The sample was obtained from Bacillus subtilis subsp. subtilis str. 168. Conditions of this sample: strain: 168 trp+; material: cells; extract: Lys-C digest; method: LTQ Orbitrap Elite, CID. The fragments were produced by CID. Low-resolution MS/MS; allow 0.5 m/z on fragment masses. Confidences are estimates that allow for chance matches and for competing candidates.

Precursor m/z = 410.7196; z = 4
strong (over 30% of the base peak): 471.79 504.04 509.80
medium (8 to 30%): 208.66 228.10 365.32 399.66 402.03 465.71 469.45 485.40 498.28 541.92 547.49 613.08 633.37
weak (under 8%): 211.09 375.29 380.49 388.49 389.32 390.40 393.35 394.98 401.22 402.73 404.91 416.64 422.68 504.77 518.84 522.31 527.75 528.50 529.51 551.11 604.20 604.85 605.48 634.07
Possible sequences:
#1 INFGDGVSRYDLRK, 0.99
PTMs: none
Formula: C72H114N22O22
Precursor error: +0.9 ppm
Intensity explained: 55%
Cleavages seen: 7 of 13
Protein: Ferric uptake regulation protein (fur, P54574)
Precursor neutral mass: 1638.849 Da
Residues the ladder does not order: G4-D5, S8-D11, L12-K14
Matched peaks:
y(12)+++: 471.79
y(13)+++: 509.80
y(7)++: 469.45
y(3)++: 208.66
y(11)++: 633.37
b(11)++: 613.08
y(9)+++: 365.32
b(2)+: 228.10
y(9)++ or b(5)+: 547.49
y(8)++: 518.84
b(3)+: 375.29